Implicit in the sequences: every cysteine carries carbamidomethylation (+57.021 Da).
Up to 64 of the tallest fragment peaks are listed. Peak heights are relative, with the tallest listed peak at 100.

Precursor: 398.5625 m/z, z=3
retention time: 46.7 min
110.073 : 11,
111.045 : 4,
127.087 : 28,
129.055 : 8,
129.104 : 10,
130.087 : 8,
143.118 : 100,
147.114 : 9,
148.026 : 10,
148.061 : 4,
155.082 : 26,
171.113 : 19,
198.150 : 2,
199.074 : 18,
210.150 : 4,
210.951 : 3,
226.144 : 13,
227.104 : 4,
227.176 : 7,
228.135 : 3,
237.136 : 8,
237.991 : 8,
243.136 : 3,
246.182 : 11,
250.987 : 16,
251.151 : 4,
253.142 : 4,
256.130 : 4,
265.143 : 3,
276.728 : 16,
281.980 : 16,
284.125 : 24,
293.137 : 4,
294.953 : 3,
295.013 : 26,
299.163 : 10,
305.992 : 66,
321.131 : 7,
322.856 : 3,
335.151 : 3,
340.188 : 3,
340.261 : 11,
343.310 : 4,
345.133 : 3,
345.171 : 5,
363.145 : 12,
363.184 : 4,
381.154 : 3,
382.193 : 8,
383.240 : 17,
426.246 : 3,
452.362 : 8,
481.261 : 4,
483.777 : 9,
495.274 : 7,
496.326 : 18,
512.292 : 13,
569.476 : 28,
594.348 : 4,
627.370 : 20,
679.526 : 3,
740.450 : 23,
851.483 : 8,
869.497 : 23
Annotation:
147.114 → y1
246.182 → y2
383.240 → y3
496.326 → y4
627.370 → y5
740.450 → y6
869.497 → y7
483.777 → y8 2+
322.856 → y8 3+
512.292 → y9 2+
171.113 → b2
228.135 → b3
129.104 → y1-H2O
130.087 → y1-NH3
851.483 → y7-H2O
426.246 → y7-H2O 2+
143.118 → a2
284.125 → int(GPE)
340.188 → int(PEL)
382.193 → int(MLH)
481.261 → int(MLHV)
495.274 → int(LMLH)
110.073 → imm H
Possible identities:
- GIGPELMLHVK, very strong, 99%
Modifications: none | Molecular formula: C54H92N14O14S | Calculated monoisotopic mass: 1192.6638 Da | Mass error: +1.6 ppm | Share of listed intensity explained: 46% | Source protein: Isocitrate dehydrogenase [NAD] subunit gamma, mitochondrial (IDH3G, P51553) | Position in protein: 64-74 | Taxon: Homo sapiens | Neutral mass: 1192.666 Da

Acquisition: The sample is from Homo sapiens. The technique used to fragment the peptides was HCD.